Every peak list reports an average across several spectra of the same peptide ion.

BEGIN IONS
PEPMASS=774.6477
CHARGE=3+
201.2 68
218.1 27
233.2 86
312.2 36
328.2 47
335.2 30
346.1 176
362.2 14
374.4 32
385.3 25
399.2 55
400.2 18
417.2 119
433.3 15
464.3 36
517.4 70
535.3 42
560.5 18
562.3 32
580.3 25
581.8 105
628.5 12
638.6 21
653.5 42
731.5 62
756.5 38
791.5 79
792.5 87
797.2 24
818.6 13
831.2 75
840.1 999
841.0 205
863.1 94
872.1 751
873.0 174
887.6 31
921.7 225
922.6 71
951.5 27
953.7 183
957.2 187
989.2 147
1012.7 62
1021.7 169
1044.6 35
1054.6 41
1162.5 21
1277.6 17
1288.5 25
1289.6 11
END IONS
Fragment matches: 517.4 -> y4 | 792.5 -> y6 | 872.1 -> y14++ | 581.8 -> y14+++ | 989.2 -> y16++ | 346.1 -> b3 | 417.2 -> b4 | 580.3 -> b5 | 840.1 -> b7 | 385.3 -> y3-NH3 | 863.1 -> y14-H2O++ | 1044.6 -> y17-H2O++ | 328.2 -> b3-H2O | 399.2 -> b4-H2O | 562.3 -> b5-H2O | 953.7 -> y15++ or b8 | 400.2 -> b4-H2O isotope | 841.0 -> b7 isotope
Top hit: SEEAYPYLM(ox)EEGDC(cam)DDRAR
Confidence in the match: very likely, 90%
Other contenders: none
Mods: oxidation on M9 and carbamidomethylation on C14
Elemental formula: C94H140N26O39S2
Theoretical neutral mass: 2320.9212 Da
Share of listed intensity explained: 63%

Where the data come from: Taxon: Zea mays. Fragmented using HCD. Fragments were measured at unit resolution, so match them within 0.5 m/z.